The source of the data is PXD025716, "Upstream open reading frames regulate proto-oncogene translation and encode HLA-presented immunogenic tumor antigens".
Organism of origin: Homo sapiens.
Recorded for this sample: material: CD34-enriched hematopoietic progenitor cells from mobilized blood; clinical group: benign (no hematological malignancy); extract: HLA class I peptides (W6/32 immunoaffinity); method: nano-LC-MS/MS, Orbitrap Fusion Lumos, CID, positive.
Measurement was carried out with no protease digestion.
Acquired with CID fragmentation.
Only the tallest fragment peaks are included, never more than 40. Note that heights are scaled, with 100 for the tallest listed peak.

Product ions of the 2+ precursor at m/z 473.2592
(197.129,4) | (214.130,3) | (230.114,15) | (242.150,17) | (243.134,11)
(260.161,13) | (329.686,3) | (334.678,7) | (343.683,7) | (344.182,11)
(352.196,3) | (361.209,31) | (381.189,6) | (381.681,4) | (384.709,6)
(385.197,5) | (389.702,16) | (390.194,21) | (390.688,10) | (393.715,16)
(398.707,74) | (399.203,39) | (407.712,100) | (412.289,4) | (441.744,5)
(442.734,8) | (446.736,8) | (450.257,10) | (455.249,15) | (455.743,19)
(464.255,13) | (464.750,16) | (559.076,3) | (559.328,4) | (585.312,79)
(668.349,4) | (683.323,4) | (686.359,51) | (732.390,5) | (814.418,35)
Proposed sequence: GRNGSITQI (confident, 99%)
Mods: none
Elemental formula: C38H68N14O14
Calculated mass: 944.5039 Da
Precursor mass error: -0.1 ppm
Intensity explained: 76%
Bonds covered: 5 of 8
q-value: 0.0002
Protein: V-type proton ATPase subunit B, brain isoform (ATP6V1B2, P21281)
Measured neutral mass: 944.504 Da
Residues whose order the peaks leave open: G1-R2, N3-G4, S5-I6
Labelled peaks:
  214.130 b2
  230.114 internal-TQ
  242.150 y2-H2O
  243.134 y2-NH3
  260.161 y2
  334.678 b7-H2O²⁺
  343.683 b7²⁺
  344.182 y3-NH3
  361.209 y3
  385.197 b4
  398.707 b8-H2O²⁺
  399.203 b8-NH3²⁺
  407.712 b8²⁺
  464.255 precursor-H2O²⁺
  464.750 precursor-NH3²⁺
  585.312 b6
  668.349 b7-H2O
  686.359 b7
  732.390 y7
  814.418 b8